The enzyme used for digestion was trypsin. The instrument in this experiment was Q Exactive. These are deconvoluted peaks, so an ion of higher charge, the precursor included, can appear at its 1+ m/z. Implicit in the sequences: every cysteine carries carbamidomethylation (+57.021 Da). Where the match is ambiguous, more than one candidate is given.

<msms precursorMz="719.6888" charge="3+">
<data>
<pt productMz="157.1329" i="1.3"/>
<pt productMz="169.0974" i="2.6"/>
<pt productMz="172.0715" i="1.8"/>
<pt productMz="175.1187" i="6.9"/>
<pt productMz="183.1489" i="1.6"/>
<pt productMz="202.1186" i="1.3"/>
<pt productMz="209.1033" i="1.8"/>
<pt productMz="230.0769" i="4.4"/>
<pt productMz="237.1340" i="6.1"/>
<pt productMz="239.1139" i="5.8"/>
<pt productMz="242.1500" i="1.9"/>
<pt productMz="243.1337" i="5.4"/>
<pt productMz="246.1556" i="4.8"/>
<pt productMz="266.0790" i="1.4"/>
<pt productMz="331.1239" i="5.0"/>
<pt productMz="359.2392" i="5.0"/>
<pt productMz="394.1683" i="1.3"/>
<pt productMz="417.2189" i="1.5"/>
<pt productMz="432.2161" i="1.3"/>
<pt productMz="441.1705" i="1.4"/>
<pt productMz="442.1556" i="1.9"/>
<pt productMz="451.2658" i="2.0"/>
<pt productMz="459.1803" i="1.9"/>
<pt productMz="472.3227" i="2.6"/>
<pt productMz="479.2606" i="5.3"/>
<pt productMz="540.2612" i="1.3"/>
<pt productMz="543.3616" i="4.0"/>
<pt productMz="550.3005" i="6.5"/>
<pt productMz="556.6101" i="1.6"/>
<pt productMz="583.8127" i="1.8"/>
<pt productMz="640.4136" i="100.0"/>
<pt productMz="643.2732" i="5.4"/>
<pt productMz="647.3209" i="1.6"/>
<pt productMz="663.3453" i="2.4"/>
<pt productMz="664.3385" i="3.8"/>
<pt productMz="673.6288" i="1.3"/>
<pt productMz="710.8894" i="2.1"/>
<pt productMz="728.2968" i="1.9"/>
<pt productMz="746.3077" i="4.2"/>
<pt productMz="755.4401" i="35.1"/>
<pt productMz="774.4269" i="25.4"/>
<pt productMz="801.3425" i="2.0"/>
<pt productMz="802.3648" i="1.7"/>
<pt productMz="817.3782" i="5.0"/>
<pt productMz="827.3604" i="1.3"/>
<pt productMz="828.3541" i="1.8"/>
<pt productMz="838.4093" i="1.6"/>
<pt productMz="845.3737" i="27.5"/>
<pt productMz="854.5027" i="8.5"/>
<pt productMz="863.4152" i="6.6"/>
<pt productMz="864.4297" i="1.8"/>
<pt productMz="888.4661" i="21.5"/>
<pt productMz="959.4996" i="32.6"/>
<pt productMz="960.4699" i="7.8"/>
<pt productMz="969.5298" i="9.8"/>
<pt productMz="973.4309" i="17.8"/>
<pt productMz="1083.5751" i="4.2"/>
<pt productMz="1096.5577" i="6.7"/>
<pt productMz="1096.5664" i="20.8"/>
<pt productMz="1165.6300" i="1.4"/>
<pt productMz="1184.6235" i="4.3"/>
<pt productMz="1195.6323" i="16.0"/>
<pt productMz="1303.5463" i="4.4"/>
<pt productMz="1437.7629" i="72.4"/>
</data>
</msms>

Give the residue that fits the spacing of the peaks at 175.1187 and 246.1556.
The residue matching the gap of 71.0369 is alanine (A), residue mass 71.0371.

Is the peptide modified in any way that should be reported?
No modification to report.

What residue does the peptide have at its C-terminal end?
That is arginine (R).

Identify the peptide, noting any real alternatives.
GNDDRSTVQTNDVDPAIIAR [0.99]

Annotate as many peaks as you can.
169.10: internal PA | 172.07: b2 | 175.12: y1 | 230.08: internal ND | 246.16: y2 | 331.12: internal TND | 359.24: y3 | 459.18: internal QTND | 472.32: y4 | 543.36: y5 | 583.81: y11-H2O++ | 640.41: y6 | 643.27: b12-H2O++ | 728.30: b7-H2O | 746.31: b7 | 755.44: y7 | 817.38: a8 | 827.36: b8-H2O | 828.35: b8-NH3 | 845.37: b8 | 854.50: y8 | 969.53: y9 | 973.43: b9 | 1083.58: y10 | 1184.62: y11 | 1303.55: b12

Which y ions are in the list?
y1, y2, y3, y4, y5, y6, y7, y8, y9, y10 and y11.

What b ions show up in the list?
b2, b7, b8, b9 and b12.

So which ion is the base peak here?
That peak, m/z 640.4136, is y6: the last 6 residues (PAIIAR), charge 1+.